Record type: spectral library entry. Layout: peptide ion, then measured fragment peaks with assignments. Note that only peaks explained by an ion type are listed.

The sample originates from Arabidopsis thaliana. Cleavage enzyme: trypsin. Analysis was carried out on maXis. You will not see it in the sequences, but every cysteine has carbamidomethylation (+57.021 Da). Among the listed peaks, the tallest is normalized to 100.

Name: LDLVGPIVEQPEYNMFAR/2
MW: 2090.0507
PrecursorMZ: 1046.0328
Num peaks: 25
342.20 43 b3
385.21 13 DLVG internal
393.22 11 y3
439.25 9 PIVE internal
441.27 17 b4
498.29 7 b5
595.34 6 b6
708.43 19 b7
797.39 33 y13++
801.38 8 y6
807.50 19 b8
817.38 7 y14-NH3++
825.90 81 y14++
875.44 16 y15++
936.54 13 b9
1027.46 100 y8
1037.02 36 prec-H2O++
1064.59 15 b10
1065.59 15 b10 13C
1155.52 27 y9
1284.57 43 y10
1383.63 22 y11
1593.78 43 y13
1650.79 42 y14
1916.98 7 b17
Probability correct: 0.99

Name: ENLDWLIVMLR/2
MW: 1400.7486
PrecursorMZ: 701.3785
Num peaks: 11
226.08 29 b2-H2O
271.18 28 y2-NH3
419.24 68 y3
454.19 47 b4-H2O
518.31 75 y4
631.40 67 y5
640.28 25 b5-H2O
658.28 26 b5
744.48 100 y6
930.56 60 y7
1045.58 38 y8
Probability correct: 0.99